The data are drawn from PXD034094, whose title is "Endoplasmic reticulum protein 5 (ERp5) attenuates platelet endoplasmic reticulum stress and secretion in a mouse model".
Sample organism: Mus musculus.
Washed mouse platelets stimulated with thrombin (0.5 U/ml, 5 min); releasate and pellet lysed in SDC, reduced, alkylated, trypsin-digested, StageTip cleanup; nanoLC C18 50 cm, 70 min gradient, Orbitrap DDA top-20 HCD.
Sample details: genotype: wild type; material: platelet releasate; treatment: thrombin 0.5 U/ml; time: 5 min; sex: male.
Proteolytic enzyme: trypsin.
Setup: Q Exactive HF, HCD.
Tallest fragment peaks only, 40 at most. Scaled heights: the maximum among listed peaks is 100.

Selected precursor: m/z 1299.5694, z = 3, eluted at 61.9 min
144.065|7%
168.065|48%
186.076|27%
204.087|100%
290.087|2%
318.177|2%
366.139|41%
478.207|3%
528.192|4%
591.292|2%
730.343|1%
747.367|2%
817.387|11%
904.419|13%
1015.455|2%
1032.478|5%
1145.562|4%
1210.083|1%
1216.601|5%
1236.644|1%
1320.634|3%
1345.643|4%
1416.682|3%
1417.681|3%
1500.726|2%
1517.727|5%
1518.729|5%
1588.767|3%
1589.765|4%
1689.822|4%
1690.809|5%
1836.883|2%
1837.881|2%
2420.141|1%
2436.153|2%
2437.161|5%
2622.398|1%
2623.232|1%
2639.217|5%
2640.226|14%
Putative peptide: no confident match
Observed mass: 3895.686 Da